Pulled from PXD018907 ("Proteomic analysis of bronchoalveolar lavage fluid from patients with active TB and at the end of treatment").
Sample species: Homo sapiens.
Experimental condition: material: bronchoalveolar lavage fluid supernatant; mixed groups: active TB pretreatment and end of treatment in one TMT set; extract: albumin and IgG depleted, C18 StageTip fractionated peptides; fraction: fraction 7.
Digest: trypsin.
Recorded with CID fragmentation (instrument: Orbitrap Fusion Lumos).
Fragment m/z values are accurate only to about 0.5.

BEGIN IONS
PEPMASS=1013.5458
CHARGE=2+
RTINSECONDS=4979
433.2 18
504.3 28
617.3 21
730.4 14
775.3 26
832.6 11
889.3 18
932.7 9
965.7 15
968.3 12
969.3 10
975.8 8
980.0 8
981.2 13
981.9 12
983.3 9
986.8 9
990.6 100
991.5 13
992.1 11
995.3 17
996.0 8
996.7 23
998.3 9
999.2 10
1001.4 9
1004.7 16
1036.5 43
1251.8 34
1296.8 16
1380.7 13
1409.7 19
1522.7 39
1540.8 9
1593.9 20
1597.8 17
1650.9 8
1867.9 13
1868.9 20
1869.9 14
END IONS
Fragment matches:
433.2	y2 +GK[+229.1629]
504.3	y3 +A
617.3	y4 +I
730.4	y5 +L
990.6	y7 +PY
1251.8	y10 +GGF
1380.7	y11 +E
1540.8	y12 +C[+57.0215]
1597.8	y13 +G
775.3	b5
889.3	b7 +GG
1036.5	b8 +F
1409.7	b11 +PYL
1522.7	b12 +I
1593.9	b13 +A
1650.9	b14 +G
1004.7	precursor-H2O++
991.5	y7 isotope
ID: [+229.1629]-AQGC[+57.0215]EGGFPYLIAGK[+229.1629] (confidence 99%)
Elemental formula: C86[13C]8H146N20[15N]2O25S
Theoretical neutral mass: 2025.0759 Da
Precursor error: +0.6 ppm
Explained intensity: 63%
Protein: Dipeptidyl peptidase 1 (CTSC, P53634)
Organism: Homo sapiens
Observed mass: 2025.077 Da
Residues the ladder does not order: A1-Q2, P9-Y10